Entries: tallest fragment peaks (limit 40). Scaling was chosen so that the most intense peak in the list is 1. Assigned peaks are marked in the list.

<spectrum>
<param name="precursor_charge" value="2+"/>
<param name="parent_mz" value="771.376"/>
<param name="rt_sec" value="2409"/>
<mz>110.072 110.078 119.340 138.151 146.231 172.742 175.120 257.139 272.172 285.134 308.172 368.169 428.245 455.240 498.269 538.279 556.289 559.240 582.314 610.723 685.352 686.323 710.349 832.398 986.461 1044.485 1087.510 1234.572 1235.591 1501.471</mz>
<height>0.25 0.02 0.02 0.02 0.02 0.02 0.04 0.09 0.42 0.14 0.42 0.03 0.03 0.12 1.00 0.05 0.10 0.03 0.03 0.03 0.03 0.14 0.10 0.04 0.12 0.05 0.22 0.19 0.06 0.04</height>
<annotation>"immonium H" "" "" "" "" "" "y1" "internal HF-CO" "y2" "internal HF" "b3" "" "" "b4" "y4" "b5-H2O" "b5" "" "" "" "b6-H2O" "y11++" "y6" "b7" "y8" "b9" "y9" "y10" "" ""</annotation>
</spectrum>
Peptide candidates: {"VAHFTFQ[Deamidated]PDPEPR": 0.99}
Monoisotopic mass: 1540.7310 Da | Protein: 2-oxoisovalerate dehydrogenase subunit beta, mitochondrial (BCKDHB, P21953) | Position in protein: 51-63 | Order not fixed by the main ion series: V1-A2, F6-Q7, P8-D9, P10-E11

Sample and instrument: Material from Homo sapiens was analysed. MS2 fragmentation method: HCD.